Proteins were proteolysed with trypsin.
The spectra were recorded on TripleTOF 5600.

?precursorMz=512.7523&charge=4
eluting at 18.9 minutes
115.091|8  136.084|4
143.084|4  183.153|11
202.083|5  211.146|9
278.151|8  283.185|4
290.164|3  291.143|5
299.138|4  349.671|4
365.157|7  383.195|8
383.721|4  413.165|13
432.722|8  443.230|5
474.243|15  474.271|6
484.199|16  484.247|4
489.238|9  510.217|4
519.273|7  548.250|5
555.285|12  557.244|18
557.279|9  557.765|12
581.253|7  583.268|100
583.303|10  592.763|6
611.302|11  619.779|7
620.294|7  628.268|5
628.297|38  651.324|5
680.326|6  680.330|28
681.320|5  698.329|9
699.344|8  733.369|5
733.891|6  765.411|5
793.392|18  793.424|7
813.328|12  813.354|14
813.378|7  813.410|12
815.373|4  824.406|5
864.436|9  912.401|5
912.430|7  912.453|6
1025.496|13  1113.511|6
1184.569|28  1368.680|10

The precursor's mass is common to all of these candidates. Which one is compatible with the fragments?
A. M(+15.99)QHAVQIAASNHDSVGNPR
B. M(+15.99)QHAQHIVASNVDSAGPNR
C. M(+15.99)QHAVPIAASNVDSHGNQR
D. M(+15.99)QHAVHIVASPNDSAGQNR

Result: C, M(+15.99)QHAVPIAASNVDSHGNQR. Totals of matched b and y ions: 7 for A, 4 for B, 21 for C and 7 for D.

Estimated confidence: confident
Matched peaks: 583.27 -> b5, 628.30 -> y12^2+, 1184.57 -> y11, 793.39 -> b7, 557.24 -> y10^2+, 484.20 -> b4, 474.24 -> y4, 813.35 -> y7, 413.17 -> b3, 183.15 -> internal-PI-28, 611.30 -> y5, 1368.68 -> y13, 864.44 -> b8, 211.15 -> internal-PI, 489.24 -> y14^3+, 698.33 -> y6, 432.72 -> b8^2+, 519.27 -> b5-64, 912.43 -> y8, 619.78 -> y12-17^2+, 592.76 -> y11^2+, 1113.51 -> y10, 680.33 -> b6, 202.08 -> internal-SN, 733.37 -> y14^2+, 681.32 -> y6-17, 548.25 -> y10-18^2+, 765.41 -> a7, 349.67 -> y6^2+, 143.08 -> internal-AA